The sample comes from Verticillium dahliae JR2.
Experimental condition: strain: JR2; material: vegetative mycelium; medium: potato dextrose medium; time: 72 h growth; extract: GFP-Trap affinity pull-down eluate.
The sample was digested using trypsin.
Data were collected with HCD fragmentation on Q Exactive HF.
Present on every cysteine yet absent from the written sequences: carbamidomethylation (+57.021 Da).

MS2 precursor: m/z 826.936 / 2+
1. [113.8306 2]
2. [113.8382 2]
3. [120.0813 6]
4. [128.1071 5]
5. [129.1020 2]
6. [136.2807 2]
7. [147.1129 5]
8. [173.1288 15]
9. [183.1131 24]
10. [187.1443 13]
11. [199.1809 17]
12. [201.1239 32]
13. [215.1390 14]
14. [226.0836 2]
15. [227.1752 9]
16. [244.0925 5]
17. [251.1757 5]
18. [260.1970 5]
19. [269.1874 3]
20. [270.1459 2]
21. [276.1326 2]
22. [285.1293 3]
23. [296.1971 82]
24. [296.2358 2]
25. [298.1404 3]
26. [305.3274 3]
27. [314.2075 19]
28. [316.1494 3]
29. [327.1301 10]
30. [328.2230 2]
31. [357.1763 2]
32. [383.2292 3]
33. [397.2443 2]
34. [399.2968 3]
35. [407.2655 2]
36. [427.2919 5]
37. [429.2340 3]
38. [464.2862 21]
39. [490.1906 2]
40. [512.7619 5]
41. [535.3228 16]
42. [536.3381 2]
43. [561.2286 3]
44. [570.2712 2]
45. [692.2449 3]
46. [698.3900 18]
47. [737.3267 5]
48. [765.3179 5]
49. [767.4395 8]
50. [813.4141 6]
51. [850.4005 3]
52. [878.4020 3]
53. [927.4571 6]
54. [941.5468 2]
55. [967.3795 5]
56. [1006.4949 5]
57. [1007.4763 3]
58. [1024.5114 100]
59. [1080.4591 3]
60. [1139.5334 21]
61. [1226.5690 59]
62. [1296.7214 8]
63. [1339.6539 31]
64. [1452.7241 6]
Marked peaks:
immonium F 120.08
y1-H2O 129.10
y1 147.11
a2 173.13
b2-H2O 183.11
internal-TI-CO 187.14
internal-IL-CO 199.18
b2 201.12
internal-TI 215.14
internal-IL 227.18
y2 260.20
internal-AGF 276.13
b3-H2O 296.20
internal-LSD-H2O 298.14
b3 314.21
internal-LSD 316.15
internal-DPN 327.13
internal-TIL 328.22
a4 399.30
y3 407.27
b4 427.29
internal-ILSD 429.23
y4 464.29
internal-PNDY 490.19
y9++ 512.76
y5 535.32
internal-PNDYA 561.23
y10++ 570.27
y6 698.39
y7 813.41
y8 927.46
y9-H2O 1006.49
y9-NH3 1007.48
y9 1024.51
y10 1139.53
y11 1226.57
y12 1339.65
Rank 1: VTILSDPNDYAGFLK
P(correct): 0.99
Mods: none
Formula: C76H117N17O24
Calculated mass: 1651.8457 Da
Bond coverage: 13 of 14
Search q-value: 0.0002
Protein match: MGS-like domain-containing protein (BJF96_g4752, A0A2J8CVR0)
Protein positions: 142-156
Protein's organism: Verticillium dahliae
Residues the ladder does not order: V1-T2